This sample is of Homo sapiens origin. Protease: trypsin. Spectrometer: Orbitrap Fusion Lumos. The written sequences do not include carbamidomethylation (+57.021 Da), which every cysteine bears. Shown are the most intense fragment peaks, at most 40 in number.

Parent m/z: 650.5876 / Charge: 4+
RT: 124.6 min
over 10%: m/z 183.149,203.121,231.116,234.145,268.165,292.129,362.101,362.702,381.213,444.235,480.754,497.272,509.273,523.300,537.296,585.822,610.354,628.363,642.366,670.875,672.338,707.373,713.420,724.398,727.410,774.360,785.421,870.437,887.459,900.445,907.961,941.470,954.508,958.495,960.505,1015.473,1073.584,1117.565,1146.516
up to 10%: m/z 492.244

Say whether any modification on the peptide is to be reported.
No, nothing to report.

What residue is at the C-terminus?
Lysine, i.e. K.

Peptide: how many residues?
23 residues.

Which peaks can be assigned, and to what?
234.145  y2
381.213  y3
509.273  y4
672.338  y5
785.421  y6
900.445  y7
1015.473  y8
1146.516  y9
960.505  b9
480.754  b9^2
1073.584  b10
537.296  b10^2
585.822  b11^2
642.366  b12^2
670.875  b13^2
727.410  b14^2
907.961  b17^2
492.244  y4-NH3
268.165  internal PLG
292.129  internal YQ
362.101  internal MDD

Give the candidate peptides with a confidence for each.
1. IRPGGVHQDLPLGLMDDIYQFSK, 0.99

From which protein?
NADH dehydrogenase [ubiquinone] iron-sulfur protein 2, mitochondrial (NDUFS2, O75306), residues 227 to 249.

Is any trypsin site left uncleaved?
No, none.

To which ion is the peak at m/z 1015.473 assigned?
The ion observed at m/z 1015.473 is y8. It represents the last 8 residues (DDIYQFSK), charge 1+.